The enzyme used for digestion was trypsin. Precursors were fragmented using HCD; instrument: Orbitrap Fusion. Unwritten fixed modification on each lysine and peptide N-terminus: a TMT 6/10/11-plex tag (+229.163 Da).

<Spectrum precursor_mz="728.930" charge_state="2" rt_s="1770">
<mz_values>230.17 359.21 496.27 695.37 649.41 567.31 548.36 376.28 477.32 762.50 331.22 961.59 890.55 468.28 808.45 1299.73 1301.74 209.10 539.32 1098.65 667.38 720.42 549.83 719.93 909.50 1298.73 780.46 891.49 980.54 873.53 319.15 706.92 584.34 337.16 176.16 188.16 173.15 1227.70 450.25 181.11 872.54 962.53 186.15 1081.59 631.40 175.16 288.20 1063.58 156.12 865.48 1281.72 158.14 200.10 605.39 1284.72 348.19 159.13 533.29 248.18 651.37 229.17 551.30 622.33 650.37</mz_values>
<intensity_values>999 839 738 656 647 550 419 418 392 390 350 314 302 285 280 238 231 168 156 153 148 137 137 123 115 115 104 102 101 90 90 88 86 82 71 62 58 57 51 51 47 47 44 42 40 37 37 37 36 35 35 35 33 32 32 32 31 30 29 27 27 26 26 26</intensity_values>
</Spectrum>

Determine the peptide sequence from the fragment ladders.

Taking the precursor at m/z 728.930 with its charge of 2+, we get a neutral mass of 1455.845 Da.

The y ladder begins at 19.018 (water plus a proton) and is read from the C-terminus:
y1 376.28: +357.26 = K(+229.16)
y2 477.32: +101.04 = T
y3 548.36: +71.04 = A
y4 649.41: +101.05 = T
y5 762.50: +113.09 = L/I
y6 890.55: +128.05 = Q
y7 961.59: +71.04 = A
y8 1098.65: +137.06 = H
From the last y ion to the intact peptide (MH+): 358.20 = E with the terminal +229.16

Reading the b ions from the N-terminus, with a proton (1.007) as the start:
b1 359.21: +358.20 = E with the terminal +229.16
b2 496.27: +137.06 = H
b3 567.31: +71.04 = A
b4 695.37: +128.06 = Q
b5 808.45: +113.08 = L/I
b6 909.50: +101.05 = T
b7 980.54: +71.04 = A
b8 1081.59: +101.05 = T
Subtract the last b ion from the whole peptide (MH+, less water): 357.25 = K(+229.16)

EHAQLTATK matches; calculated mass 1455.845 Da. Caveat: nothing in these steps tells L from I.

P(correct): 0.99
Peak labels: 181.11 int HA-CO | 200.10 int AQ | 209.10 int HA | 230.17 cleaved tag | 331.22 a1 | 337.16 int HAQ | 348.19 b4 2+ | 359.21 b1 | 376.28 y1 | 450.25 int HAQL | 468.28 a2 | 477.32 y2 | 496.27 b2 | 539.32 a3 | 548.36 y3 | 549.83 y8 2+ | 567.31 b3 | 631.40 y4-H2O | 649.41 y4 | 667.38 a4 | 695.37 b4 | 719.93 prec-H2O 2+ | 720.42 prec-NH3 2+ | 762.50 y5 | 780.46 a5 | 808.45 b5 | 872.54 y6-H2O | 873.53 y6-NH3 | 890.55 y6 | 891.49 b6-H2O | 909.50 b6 | 961.59 y7 | 962.53 b7-H2O | 980.54 b7 | 1063.58 b8-H2O | 1081.59 b8 | 1098.65 y8